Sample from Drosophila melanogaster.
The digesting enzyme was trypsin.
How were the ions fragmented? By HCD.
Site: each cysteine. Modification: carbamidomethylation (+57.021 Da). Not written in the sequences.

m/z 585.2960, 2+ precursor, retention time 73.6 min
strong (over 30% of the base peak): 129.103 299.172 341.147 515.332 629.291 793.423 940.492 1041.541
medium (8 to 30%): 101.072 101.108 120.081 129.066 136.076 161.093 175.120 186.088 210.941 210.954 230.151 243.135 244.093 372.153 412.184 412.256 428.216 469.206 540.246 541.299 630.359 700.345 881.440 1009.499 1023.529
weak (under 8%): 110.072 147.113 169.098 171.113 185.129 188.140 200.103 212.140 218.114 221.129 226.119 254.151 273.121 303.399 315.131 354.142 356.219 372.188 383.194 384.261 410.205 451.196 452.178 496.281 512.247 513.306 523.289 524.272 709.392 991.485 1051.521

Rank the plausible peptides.
LGQLEPAGDAGAA
Probability: 99%

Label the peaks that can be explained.
101.072	imm(Q)
161.093	y2
171.113	b2
200.103	y3-H2O
218.114	y3
226.119	internal PAG
244.093	internal AGD
299.172	b3
315.131	internal AGDA
341.147	internal PAGD
384.261	a4
412.184	internal PAGDA
412.256	b4
428.216	internal GQLE
469.206	internal PAGDAG
513.306	a5
523.289	b5-H2O
524.272	b5-NH3
541.299	b5
629.291	y8
709.392	b7
881.440	b9
991.485	b11-H2O
1009.499	b11